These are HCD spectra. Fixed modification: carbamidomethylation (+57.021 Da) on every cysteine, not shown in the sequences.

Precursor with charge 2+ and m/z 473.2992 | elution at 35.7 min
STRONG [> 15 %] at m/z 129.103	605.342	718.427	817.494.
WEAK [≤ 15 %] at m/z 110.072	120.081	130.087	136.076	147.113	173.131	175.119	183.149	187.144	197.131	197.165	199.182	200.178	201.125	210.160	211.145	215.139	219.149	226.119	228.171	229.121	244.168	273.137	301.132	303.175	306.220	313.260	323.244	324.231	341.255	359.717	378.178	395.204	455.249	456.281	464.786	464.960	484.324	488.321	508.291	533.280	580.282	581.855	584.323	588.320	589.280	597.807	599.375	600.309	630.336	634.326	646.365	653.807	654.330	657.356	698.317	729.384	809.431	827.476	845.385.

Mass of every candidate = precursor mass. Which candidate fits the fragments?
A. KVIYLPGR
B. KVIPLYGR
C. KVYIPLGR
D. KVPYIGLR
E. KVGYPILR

Candidate B, KVIPLYGR.

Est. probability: 99%
Assignments:
175.12 → y1
395.20 → y3
508.29 → y4
605.34 → y5
303.18 → y5^2
718.43 → y6
359.72 → y6^2
817.49 → y7
228.17 → b2
341.26 → b3
378.18 → y3-NH3
588.32 → y5-NH3
210.16 → b2-H2O
211.15 → b2-NH3
323.24 → b3-H2O
324.23 → b3-NH3
200.18 → a2
313.26 → a3
464.79 → p-NH3^2
136.08 → Imm-Y